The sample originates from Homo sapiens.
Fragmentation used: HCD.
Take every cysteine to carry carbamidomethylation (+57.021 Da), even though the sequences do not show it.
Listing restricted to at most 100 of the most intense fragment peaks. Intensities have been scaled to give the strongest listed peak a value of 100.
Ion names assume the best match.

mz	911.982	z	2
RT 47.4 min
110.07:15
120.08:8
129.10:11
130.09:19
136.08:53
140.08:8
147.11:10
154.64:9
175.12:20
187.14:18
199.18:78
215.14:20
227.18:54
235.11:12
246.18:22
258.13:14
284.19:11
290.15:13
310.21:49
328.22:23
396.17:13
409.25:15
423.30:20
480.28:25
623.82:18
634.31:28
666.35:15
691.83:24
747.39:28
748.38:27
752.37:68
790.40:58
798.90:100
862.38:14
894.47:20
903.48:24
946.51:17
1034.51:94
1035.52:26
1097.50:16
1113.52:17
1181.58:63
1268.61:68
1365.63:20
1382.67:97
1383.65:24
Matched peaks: 120.08 = F immonium | 175.12 = y1 | 187.14 = int IT-CO | 199.18 = a2 | 215.14 = int IT | 227.18 = b2 | 235.11 = int SF | 290.15 = y2 | 310.21 = b3-H2O | 328.22 = b3 | 423.30 = b4-H2O | 634.31 = y5 | 691.83 = y12++ | 747.39 = y6 | 748.38 = y13++ | 798.90 = y14++ | 903.48 = parent-NH3++ | 1034.51 = y9 | 1181.58 = y10 | 1268.61 = y11 | 1365.63 = y12-NH3 | 1382.67 = y12
Peptide call: IITLNSFGTELSKEDR - 50%; IITINSFGTELSKEDR - 50%
Neutral mass: 1821.949 Da